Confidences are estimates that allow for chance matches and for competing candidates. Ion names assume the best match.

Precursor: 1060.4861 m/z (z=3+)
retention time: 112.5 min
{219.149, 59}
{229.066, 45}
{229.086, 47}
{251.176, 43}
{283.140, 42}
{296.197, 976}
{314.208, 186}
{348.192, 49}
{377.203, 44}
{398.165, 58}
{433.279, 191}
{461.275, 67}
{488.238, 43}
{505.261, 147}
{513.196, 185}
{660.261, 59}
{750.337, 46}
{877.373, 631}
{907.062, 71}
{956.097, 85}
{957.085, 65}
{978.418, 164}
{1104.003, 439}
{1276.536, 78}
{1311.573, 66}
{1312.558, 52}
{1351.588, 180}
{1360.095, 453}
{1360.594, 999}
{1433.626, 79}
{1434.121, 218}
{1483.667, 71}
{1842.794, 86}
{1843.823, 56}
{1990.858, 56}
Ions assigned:
| m/z | ion |
|---|---|
| 377.203 | y(3) +TEK |
| 505.261 | y(4) +Q |
| 877.373 | y(7) +PC(+57.02)D |
| 978.418 | y(8) +T |
| 1104.003 | y(18)++ |
| 1311.573 | y(22)++ |
| 1360.095 | y(23)++ +P |
| 1433.626 | y(24)++ +F |
| 314.208 | b(3) +ITV |
| 461.275 | b(4) +F |
| 488.238 | y(4)-NH3 |
| 1351.588 | y(23)-NH3++ |
| 296.197 | b(3)-H2O |
| 433.279 | a(4) |
| 283.140 | internal PAN |
| 348.192 | internal TVF |
| 398.165 | internal PAND |
| 513.196 | internal PANDD |
| 1360.594 | y(23)++ M+1 |
| 1434.121 | y(24)++ M+1 |
Best hit: ITVFPANDDPLNRVEQC(+57.02)TMTPC(+57.02)DQTEK
Posterior probability: 0.90
Not ruled out: nothing close
Modified residues: carbamidomethylation on C17 and carbamidomethylation on C22
Elemental formula: C132H211N37O48S3
Mass error: -0.1 ppm
Protein match: UPF0375 protein Y45F10C.4 (Y45F10C.4, O45944)
Position in protein: 71-97
Measured neutral mass: 3178.436 Da

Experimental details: organism=Caenorhabditis elegans. Young adult worms sonicated in PTS buffer; biotinylated proteins enriched on streptavidin agarose; reduced, alkylated, trypsin digested, detergent removed, C18 desalted. Conditions of this sample: material: whole animals, neuronal proteins labelled by TurboID; genotype: pan-neuronal pkc-1(A160E) gain of function; pan-neuronal TurboID; time: young adult; extract: streptavidin-enriched proteins, total peptides. Peptides were produced with trypsin as the protease. Instrument: Q Exactive HF, HCD.